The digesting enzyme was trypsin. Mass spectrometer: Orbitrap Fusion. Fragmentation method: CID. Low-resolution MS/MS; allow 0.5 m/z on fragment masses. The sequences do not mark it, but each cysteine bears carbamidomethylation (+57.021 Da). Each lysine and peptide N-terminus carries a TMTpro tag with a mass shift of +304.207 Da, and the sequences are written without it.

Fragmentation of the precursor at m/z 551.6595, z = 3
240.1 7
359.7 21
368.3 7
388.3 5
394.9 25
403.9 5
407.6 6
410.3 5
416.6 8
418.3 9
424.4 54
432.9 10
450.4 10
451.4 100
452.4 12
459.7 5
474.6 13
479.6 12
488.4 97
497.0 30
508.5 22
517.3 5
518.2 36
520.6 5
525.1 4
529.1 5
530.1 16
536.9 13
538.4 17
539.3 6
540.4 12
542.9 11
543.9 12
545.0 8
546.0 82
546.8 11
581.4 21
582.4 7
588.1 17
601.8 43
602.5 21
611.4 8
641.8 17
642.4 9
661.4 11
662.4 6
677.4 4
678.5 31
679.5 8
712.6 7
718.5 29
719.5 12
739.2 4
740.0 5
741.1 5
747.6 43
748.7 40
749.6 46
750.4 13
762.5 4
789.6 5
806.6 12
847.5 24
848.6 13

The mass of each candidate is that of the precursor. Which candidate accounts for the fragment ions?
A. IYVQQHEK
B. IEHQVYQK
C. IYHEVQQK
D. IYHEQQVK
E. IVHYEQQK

D fits best.

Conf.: high
Marked peaks:
359.7  b3++
403.9  y4++
418.3  b1+
424.4  b4++
451.4  y1+
452.4  y1+ isotope
488.4  b5++
536.9  y6++
546.0  parent-H2O+++
581.4  b2+
582.4  b2+ isotope
601.8  b7++
661.4  y3-NH3+
662.4  y3-NH3+ isotope
678.5  y3+
679.5  y3+ isotope
718.5  b3+
719.5  b3+ isotope
806.6  y4+
847.5  b4+
848.6  b4+ isotope